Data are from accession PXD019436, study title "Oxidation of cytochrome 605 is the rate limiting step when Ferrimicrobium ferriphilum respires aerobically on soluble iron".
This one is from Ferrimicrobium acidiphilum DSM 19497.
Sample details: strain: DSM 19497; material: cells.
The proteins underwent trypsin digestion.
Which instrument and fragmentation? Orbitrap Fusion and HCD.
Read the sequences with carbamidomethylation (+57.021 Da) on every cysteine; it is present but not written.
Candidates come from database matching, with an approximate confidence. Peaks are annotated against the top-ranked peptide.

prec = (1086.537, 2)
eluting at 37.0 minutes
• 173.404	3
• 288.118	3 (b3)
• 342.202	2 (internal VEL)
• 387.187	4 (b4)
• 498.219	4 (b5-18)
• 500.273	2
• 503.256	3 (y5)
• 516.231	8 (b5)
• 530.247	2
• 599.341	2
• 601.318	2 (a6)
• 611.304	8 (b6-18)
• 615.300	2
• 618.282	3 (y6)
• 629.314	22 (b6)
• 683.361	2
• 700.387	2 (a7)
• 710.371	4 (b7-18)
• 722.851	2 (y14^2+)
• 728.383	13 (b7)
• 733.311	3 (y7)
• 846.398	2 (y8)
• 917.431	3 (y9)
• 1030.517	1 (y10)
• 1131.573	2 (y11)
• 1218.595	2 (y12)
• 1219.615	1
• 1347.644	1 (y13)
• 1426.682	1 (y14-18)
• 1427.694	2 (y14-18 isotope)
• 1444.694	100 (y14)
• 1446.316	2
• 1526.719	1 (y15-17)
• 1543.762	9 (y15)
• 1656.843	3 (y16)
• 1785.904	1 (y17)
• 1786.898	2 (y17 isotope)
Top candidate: SAEVELVPQ(deam)STLAIDDAGEAR
Certainty: secure, 99%
PTMs: deamidation on Q9; Calculated monoisotopic mass: 2171.0594 Da; Matched intensity: 93%; Bond coverage: 14 of 20; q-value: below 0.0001; Precursor neutral mass: 2171.059 Da; Residues the ladder does not order: S1-E3, A17-R21